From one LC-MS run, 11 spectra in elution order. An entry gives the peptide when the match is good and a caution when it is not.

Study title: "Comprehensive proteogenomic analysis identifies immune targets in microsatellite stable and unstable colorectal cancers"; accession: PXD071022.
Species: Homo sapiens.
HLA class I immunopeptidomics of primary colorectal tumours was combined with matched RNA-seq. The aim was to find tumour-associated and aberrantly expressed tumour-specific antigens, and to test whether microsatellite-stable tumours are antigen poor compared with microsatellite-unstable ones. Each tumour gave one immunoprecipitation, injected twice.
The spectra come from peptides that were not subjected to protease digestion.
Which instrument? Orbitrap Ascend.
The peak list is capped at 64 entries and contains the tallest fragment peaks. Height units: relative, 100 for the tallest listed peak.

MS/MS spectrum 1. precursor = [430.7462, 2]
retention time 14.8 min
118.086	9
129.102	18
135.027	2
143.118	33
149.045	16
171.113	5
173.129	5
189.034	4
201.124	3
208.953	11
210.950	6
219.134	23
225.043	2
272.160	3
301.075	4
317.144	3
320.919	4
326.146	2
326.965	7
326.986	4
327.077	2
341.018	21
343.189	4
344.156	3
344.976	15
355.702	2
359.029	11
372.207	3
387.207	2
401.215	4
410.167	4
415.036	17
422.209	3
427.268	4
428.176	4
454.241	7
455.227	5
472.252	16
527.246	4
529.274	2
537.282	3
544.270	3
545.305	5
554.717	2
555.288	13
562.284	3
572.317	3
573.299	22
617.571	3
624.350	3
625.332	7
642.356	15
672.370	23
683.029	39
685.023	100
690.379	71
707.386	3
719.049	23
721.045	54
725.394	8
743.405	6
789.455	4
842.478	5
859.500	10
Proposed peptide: AVKQGSATV
Estimated confidence: high
Close rivals: -
Formula: C36H65N11O13
Bond coverage: 6 of 8
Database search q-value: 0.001
Source protein: Proteasome subunit alpha type-1 (PSMA1, P25786)
Fragment ions:
690.379: y7
143.118: a2
672.370: y7-18
219.134: y2
642.356: b7
118.086: y1
725.394: b8-18
625.332: b7-17
743.405: b8
171.113: b2
427.268: b4
789.455: y8
401.215: int KQGS
624.350: b7-18
201.124: y2-18
562.284: y6
372.207: b8^2
317.144: int GSAT
344.156: int QGSA
272.160: y3-18
544.270: y6-18

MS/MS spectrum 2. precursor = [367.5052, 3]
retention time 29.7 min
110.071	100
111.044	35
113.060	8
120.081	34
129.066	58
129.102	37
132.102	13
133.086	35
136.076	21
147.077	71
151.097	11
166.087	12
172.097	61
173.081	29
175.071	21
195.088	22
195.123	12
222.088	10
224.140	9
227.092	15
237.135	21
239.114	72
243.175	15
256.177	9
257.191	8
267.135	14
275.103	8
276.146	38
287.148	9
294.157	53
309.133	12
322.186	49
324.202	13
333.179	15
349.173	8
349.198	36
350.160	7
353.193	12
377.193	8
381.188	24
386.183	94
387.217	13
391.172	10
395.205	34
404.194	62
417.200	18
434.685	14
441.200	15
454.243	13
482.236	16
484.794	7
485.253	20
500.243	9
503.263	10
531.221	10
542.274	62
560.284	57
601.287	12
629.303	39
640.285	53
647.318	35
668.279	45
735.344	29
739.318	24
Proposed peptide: THEYHAETI
Estimated confidence: high
Close rivals: -
Formula: C48H69N13O17
Bond coverage: 6 of 8
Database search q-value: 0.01
Source protein: Pyruvate kinase PKM (PKM, P14618)
Fragment ions:
110.071: H immonium
239.114: b2
640.285: a5
668.279: b5
739.318: b6
136.076: Y immonium
434.685: b7^2
132.102: y1
531.221: b4

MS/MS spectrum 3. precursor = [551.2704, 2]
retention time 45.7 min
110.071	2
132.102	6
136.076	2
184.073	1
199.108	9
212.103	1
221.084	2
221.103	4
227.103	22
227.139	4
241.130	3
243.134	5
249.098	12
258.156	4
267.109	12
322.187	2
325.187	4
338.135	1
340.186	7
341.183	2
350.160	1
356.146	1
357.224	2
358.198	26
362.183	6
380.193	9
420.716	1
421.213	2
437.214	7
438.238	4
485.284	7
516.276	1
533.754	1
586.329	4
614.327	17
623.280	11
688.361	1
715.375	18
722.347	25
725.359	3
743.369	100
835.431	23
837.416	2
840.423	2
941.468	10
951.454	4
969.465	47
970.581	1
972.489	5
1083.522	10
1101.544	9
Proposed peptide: EHIVADDRF
Estimated confidence: high
Close rivals: -
Formula: C48H72N14O16
Bond coverage: 6 of 8
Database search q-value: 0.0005
Source protein: Lanosterol synthase (LSS, P48449)
Fragment ions:
722.347: y6
835.431: y7
249.098: b2-18
267.109: b2
623.280: y5
380.193: b3
437.214: y3
362.183: b3-18
972.489: y8
322.187: y2
110.071: H immonium

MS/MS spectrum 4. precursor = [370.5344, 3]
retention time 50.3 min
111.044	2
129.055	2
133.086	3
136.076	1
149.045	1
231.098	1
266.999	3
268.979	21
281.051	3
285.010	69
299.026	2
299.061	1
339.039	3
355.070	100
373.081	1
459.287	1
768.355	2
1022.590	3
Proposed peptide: unassigned

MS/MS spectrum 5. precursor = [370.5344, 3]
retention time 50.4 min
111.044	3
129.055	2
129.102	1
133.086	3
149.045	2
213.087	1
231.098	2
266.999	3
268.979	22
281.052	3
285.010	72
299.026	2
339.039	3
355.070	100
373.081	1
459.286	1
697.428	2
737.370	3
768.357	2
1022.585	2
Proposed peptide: not identified

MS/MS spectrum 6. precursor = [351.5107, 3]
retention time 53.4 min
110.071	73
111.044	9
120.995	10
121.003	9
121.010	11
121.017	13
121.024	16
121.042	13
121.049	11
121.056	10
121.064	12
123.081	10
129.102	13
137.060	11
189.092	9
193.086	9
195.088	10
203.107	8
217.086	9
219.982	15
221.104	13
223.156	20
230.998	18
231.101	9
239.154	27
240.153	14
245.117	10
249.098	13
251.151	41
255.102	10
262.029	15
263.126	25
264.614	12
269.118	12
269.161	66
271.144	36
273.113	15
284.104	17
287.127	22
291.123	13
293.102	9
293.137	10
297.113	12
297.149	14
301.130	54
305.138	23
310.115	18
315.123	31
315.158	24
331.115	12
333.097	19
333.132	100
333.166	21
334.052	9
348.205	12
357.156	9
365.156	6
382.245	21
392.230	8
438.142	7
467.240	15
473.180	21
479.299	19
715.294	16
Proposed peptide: YHGDTPLHI
Estimated confidence: high
Close rivals: -
Formula: C48H69N13O14
Bond coverage: 5 of 8
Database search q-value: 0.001
Source protein: Histone-lysine N-methyltransferase EHMT2 (EHMT2, Q96KQ7)
Fragment ions:
110.071: H immonium
269.161: y2
301.130: b2
251.151: y2-18
473.180: b4
382.245: y3
479.299: y4
310.115: int HGD
240.153: y4^2
348.205: int PLH

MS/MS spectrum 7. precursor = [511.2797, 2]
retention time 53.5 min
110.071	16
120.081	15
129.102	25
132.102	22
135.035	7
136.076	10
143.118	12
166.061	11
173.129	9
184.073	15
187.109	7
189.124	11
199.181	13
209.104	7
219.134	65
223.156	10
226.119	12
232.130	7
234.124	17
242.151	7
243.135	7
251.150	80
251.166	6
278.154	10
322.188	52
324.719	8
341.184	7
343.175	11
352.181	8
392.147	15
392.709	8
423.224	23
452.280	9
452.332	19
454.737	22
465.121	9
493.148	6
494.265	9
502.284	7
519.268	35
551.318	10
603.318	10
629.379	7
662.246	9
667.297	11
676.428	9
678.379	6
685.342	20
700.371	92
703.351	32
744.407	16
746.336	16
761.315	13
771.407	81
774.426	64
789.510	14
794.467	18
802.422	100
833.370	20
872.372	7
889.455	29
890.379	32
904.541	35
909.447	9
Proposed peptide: LHAPPLDKM
Estimated confidence: high
Close rivals: -
Formula: C46H76N12O12S
Bond coverage: 6 of 8
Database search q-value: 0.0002
Source protein: Tensin-3 (TNS3, Q68CZ2)
Fragment ions:
700.371: y6
771.407: y7
251.150: b2
322.188: b3
423.224: int PPLD
454.737: y8^2
110.071: H immonium
744.407: b7
603.318: y5
278.154: y2
551.318: int PPLDK
223.156: a2
629.379: b6

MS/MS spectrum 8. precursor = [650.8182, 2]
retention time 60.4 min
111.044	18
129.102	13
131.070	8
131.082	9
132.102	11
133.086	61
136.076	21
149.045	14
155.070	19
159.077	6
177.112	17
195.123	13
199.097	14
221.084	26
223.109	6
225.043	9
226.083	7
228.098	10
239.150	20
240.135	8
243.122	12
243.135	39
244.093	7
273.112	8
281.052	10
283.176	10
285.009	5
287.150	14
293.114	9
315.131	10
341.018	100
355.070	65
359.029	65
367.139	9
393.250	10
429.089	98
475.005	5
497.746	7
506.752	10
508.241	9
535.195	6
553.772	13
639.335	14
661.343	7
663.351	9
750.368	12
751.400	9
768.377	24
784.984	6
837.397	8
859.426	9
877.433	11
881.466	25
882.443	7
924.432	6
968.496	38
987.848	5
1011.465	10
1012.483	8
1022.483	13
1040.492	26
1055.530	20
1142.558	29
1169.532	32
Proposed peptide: ASSSSLEKSYEL
Estimated confidence: high
Close rivals: -
Formula: C55H89N13O23
Bond coverage: 9 of 11
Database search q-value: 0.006
Fragment ions:
243.135: y2-18
968.496: y8
1169.532: b11
1142.558: y10
1040.492: b10
881.466: y7
768.377: y6
136.076: Y immonium
1055.530: y9
639.335: y5
1022.483: b10-18
750.368: y6-18
877.433: b9
132.102: y1
228.098: b3-18
315.131: b4-18
131.082: a2
508.241: int EKSY
859.426: b9-18
159.077: b2

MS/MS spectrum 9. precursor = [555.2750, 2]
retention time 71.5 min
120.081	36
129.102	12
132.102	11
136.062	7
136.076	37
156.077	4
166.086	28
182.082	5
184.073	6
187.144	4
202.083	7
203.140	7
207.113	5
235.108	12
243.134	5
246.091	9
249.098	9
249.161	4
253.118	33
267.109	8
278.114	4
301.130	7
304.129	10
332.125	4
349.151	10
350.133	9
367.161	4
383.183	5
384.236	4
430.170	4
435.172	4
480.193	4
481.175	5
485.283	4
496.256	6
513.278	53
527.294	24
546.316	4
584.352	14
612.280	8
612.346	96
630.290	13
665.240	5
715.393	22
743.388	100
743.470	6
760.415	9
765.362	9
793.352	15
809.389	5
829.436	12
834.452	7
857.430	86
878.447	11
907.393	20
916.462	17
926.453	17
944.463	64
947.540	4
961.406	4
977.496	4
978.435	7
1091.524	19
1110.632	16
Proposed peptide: RNIEVMNSF
Estimated confidence: high
Close rivals: -
Formula: C47H76N14O15S
Bond coverage: 6 of 8
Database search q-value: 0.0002
Source protein: COP9 signalosome complex subunit 6 (COPS6, Q7L5N1)
Fragment ions:
743.388: b6
612.346: b5
857.430: b7
944.463: b8
513.278: b4
120.081: F immonium
253.118: y2
166.086: y1
715.393: a6
916.462: a8
926.453: b8-18
584.352: a5
829.436: a7
235.108: y2-18
349.151: y3-18
246.091: int MN
350.133: y3-17
202.083: int NS
184.073: int NS-18
496.256: b4-17
243.134: int IE
481.175: y4-17
485.283: a4
384.236: b3
367.161: y3
480.193: y4-18

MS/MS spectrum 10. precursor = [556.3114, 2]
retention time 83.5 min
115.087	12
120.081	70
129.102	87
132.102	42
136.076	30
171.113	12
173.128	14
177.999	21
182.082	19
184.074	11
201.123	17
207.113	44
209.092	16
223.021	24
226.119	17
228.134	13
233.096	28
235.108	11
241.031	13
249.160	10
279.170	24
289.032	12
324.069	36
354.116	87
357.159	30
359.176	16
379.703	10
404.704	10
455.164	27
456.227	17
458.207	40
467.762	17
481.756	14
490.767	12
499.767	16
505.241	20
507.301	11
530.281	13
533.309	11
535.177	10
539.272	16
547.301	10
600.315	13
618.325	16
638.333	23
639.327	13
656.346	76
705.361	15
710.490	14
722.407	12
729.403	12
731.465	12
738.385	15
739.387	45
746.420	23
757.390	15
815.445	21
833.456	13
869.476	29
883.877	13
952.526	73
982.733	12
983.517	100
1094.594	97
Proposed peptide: KNFDKLSFL
Estimated confidence: high
Close rivals: -
Formula: C53H82N12O14
Bond coverage: 7 of 8
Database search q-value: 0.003
Source protein: Coatomer subunit alpha (COPA, P53621)
Fragment ions:
983.517: y8
120.081: F immonium
132.102: y1
869.476: y7
279.170: y2
746.420: b6
815.445: b7-18
505.241: b4
226.119: b2-17
481.756: b8-18^2
833.456: b7
722.407: y6
490.767: b8^2
547.301: precursor-18^2

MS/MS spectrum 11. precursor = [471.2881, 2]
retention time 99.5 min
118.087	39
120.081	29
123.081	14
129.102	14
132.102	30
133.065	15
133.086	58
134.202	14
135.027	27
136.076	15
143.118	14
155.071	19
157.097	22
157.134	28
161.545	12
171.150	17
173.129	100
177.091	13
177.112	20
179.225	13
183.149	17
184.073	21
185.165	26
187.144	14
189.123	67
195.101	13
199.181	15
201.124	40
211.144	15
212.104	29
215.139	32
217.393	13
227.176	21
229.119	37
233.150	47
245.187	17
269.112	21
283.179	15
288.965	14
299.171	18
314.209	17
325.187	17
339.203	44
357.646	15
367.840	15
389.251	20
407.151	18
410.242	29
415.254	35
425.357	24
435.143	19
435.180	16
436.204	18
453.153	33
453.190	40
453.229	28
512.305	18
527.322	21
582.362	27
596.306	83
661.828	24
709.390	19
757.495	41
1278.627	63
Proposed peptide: SLITPLQAV
Estimated confidence: fairly high
Close rivals: -
Formula: C43H76N10O13
Bond coverage: 6 of 8
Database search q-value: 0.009
Source protein: DNA-dependent protein kinase catalytic subunit (PRKDC, P78527)
Fragment ions:
173.129: a2
189.123: y2
201.124: b2
118.087: y1
415.254: b4
527.322: y5
512.305: b5
299.171: y3-18
314.209: b3